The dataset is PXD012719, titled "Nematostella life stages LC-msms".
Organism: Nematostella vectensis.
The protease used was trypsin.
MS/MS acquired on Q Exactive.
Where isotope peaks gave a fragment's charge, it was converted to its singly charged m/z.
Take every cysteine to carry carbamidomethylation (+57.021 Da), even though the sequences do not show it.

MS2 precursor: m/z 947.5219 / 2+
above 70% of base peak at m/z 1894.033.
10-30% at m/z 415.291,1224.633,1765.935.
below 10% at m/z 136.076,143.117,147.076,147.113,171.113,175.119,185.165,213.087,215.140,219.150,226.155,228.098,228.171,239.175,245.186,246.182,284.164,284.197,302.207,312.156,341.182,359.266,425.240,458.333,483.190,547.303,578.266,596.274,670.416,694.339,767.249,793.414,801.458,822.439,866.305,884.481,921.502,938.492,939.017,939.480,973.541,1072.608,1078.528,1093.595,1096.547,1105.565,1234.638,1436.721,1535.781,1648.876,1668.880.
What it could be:
1. KPPEEQIVTAMPDVIVK: high
Error: +0.6 ppm | Bonds covered: 10 of 16 | From protein: protein-serine/threonine phosphatase (NEMVEDRAFT_v1g167304, A7S778) | Protein positions: 198-214
Peak assignments: 147.113 y(1), 226.155 b(2), 228.171 y(2)-H2O, 246.182 y(2), 312.156 internal PDV, 359.266 y(3), 425.240 internal PDVI, 458.333 y(4), 547.303 b(10) 2+, 670.416 y(6), 694.339 internal PPEEQI, 801.458 y(7), 822.439 b(7), 921.502 b(8), 939.017 prec-NH3 2+, 973.541 y(9), 1072.608 y(10), 1093.595 b(10), 1224.633 b(11), 1436.721 b(13), 1535.781 b(14), 1648.876 b(15), 1668.880 y(15), 1765.935 y(16), 1894.033 prec